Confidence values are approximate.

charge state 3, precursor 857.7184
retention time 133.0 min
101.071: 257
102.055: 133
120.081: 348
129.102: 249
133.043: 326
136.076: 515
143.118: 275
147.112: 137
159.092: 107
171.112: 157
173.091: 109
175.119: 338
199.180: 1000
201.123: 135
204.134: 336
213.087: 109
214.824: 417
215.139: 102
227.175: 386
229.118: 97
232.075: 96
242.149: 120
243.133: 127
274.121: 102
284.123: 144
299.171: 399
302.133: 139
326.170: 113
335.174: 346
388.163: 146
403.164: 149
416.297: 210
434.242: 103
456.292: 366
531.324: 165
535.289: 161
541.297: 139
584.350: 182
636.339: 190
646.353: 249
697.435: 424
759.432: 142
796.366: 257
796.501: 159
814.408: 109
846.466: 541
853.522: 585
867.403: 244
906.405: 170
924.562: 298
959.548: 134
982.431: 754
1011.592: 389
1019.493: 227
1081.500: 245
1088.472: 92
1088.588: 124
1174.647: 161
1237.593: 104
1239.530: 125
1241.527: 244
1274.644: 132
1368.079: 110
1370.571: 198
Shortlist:
1) GLQLEC[+57.0215]INC[+57.0215]LEC[+57.0215]VDAC[+57.0215]TTVMGK	0.99
Formula: C103H175N29O37S5; Calculated monoisotopic mass: 2570.1307 Da; Explained intensity: 37%; Bond coverage: 16 of 21; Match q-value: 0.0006
Annotated peaks: 982.431: y9 | 299.171: b3 | 335.174: y3 | 204.134: y2 | 133.043: C(cam) immonium | 143.118: a2 | 101.071: Q immonium | 796.366: y7 | 129.102: y1-H2O | 1081.500: y10 | 1241.527: y11 | 867.403: y8 | 1370.571: y12 | 636.339: y6 | 535.289: y5 | 171.112: b2 | 403.164: internal LEC[+57.0215] | 388.163: internal C[+57.0215]IN | 541.297: b5 | 147.112: y1 | 102.055: E immonium | 814.408: b7 | 434.242: y4

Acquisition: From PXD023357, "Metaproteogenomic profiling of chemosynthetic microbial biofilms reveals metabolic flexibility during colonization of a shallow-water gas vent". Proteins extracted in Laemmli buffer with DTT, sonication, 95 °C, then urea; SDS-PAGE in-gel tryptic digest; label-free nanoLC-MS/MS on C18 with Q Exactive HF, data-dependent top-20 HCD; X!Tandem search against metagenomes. Digestion enzyme: trypsin.